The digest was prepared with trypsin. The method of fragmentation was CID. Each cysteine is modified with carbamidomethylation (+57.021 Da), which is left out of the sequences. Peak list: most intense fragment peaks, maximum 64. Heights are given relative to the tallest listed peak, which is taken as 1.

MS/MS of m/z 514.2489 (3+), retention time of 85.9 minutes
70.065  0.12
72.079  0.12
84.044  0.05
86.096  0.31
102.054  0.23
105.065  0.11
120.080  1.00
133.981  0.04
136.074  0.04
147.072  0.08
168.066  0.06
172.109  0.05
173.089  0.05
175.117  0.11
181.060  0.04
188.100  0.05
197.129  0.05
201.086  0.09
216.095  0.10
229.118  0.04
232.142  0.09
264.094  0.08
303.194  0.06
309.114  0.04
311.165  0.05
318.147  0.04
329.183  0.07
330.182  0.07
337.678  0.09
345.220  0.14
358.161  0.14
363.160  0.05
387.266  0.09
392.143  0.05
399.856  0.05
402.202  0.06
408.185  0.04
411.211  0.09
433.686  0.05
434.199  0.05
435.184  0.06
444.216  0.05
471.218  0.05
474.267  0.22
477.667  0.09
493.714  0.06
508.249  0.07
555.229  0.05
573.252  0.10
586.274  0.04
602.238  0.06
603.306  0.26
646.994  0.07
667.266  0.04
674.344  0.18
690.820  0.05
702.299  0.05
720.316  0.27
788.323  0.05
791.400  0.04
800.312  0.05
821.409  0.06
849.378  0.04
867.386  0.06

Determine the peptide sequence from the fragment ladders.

The neutral mass is 1539.725 Da for the 3+ precursor at m/z 514.2489.

y series, C-terminal end first, starting from the mass of water plus a proton (19.018):
y1 175.117: +156.099 = R
y2 232.142: +57.025 = G
y3 345.220: +113.078 = L/I
y4 474.267: +129.047 = E
y5 603.306: +129.039 = E
y6 674.344: +71.038 = A
y7 821.409: +147.065 = F
Remaining mass between the last y ion and MH+: 719.32 = a gap (residues unknown)

b ions, from the N-terminus, starting at a proton (1.007):
b2 216.095: +215.088 = a gap that fits N + T, or Q + S (order open)
b3 329.183: +113.088 = L/I
b4 444.216: +115.033 = D
b5 573.252: +129.036 = E
b6 720.316: +147.064 = F
b7 867.386: +147.070 = F

Partial sequence: [215.088 Da]LDEFFAEELGR. Each L may be isoleucine.

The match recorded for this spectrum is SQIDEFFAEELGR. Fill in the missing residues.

SQ accounts for the 215.088 gap (calc. 215.091).
The peptide's calculated mass is 1539.721 Da.

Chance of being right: 0.99
Peak annotations: 175.117 = y1, 232.142 = y2, 345.220 = y3, 474.267 = y4, 603.306 = y5, 674.344 = y6, 337.678 = y6++, 821.409 = y7, 411.211 = y7++, 216.095 = b2, 329.183 = b3, 444.216 = b4, 573.252 = b5, 720.316 = b6, 867.386 = b7, 586.274 = y5-NH3, 402.202 = y7-H2O++, 702.299 = b6-H2O, 849.378 = b7-H2O, 188.100 = a2, 508.249 = p-H2O+++, 201.086 = int(AE), 229.118 = int(ID), 358.161 = int(IDE), 392.143 = int(DEF), 84.044 = immonium E-H2O, 86.096 = immonium L/I, 102.054 = immonium E, 120.080 = immonium F